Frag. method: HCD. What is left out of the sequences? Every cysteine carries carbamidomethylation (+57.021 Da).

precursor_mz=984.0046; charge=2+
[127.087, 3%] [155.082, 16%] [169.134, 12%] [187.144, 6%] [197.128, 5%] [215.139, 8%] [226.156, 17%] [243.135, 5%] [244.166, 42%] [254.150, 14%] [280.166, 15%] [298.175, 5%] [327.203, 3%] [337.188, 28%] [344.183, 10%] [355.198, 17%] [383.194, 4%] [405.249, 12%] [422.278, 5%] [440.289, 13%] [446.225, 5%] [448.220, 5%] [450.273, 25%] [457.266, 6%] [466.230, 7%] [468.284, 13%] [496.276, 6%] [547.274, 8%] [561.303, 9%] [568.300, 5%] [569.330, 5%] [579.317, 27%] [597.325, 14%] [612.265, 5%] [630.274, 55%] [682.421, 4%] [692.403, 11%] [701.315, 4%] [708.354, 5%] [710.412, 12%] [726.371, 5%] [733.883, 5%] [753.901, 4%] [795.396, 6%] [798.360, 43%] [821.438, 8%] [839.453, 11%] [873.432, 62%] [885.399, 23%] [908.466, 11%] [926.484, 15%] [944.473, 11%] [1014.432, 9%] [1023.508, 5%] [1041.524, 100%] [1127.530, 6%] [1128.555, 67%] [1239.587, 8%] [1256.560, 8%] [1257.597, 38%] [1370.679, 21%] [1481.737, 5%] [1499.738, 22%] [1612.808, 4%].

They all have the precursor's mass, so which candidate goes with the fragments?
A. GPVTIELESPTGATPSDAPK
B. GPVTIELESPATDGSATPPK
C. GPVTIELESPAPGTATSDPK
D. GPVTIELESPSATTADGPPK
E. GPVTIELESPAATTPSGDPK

Which one? C, GPVTIELESPAPGTATSDPK.

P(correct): 99%
Annotation: a2+ = 127.09, b2+ = 155.08, int(PV-CO) = 169.13, int(TI-CO) = 187.14, int(PV) = 197.13, int(TI) = 215.14, a3+ = 226.16, int(IE) = 243.14, y2+ = 244.17, b3+ = 254.15, int(PVT-H2O) = 280.17, int(PVT) = 298.18, a4+ = 327.20, b4-H2O+ = 337.19, int(TIE) = 344.18, b4+ = 355.20, a5+ = 440.29, y4+ = 446.23, b5-H2O+ = 450.27, int(TIEL) = 457.27, b5+ = 468.28, y5+ = 547.27, a6+ = 569.33, b6-H2O+ = 579.32, b6+ = 597.33, b7-H2O+ = 692.40, b7+ = 710.41, b8-H2O+ = 821.44, b8+ = 839.45, y9+ = 873.43, b9-H2O+ = 908.47, b9+ = 926.48, y10+ = 944.47, y11-H2O+ = 1023.51, y11+ = 1041.52, y12+ = 1128.56, y13-H2O+ = 1239.59, y13+ = 1257.60, y14+ = 1370.68, y15+ = 1499.74, y16+ = 1612.81